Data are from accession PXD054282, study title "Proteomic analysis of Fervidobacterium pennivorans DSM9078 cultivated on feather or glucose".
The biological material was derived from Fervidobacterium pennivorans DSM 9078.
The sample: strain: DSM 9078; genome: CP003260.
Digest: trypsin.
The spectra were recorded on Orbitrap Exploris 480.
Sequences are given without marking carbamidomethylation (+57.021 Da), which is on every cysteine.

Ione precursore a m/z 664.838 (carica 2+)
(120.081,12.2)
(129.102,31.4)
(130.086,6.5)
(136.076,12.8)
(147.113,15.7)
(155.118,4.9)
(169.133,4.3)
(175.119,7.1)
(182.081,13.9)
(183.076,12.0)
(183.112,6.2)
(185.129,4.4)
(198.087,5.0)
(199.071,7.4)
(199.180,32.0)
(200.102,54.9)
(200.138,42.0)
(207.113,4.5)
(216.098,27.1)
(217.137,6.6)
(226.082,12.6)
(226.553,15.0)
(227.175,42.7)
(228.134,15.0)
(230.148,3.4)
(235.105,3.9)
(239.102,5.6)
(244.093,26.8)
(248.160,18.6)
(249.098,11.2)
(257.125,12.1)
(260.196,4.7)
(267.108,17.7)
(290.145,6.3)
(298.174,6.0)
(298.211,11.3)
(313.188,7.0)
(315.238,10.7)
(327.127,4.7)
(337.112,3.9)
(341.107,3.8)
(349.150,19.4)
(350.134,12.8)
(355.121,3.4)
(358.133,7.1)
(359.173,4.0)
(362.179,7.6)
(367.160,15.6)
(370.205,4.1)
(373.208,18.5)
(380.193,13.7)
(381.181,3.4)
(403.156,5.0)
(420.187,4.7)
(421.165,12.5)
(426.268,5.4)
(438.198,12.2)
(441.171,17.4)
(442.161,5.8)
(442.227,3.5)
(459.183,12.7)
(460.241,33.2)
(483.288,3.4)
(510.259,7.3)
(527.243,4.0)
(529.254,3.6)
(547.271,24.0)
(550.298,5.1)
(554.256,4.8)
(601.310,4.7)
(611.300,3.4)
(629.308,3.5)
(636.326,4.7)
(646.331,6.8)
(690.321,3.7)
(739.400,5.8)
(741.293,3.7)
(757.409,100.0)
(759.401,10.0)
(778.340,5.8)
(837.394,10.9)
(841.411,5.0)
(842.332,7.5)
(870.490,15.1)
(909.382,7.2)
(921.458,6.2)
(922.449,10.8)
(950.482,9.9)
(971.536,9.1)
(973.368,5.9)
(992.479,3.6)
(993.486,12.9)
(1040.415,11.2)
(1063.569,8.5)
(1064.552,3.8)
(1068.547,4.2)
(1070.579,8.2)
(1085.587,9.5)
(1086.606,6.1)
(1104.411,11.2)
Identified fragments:
y1-H2O 129.10
y1-NH3 130.09
y1 147.11
a2 216.10
b2-H2O 226.08
y2-H2O 230.15
b2 244.09
y2 248.16
int PLS 298.17
b3-NH3 341.11
b3 358.13
y7-H2O^2+ 370.21
b4-H2O 441.17
b4-NH3 442.16
y4-H2O 442.23
b4 459.18
y4 460.24
y5 547.27
b5-H2O 554.26
int PLSPDT 611.30
y7-H2O 739.40
y7 757.41
y8 870.49
y9 971.54
y10-NH3 1068.55
y10 1085.59
Best candidate: NENTLPLSPDTK [confident, 99%]
Mods: none; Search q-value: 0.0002; Measured neutral mass: 1327.661 Da; Residues the ladder does not order: N1-E2, P6-L7, P9-D10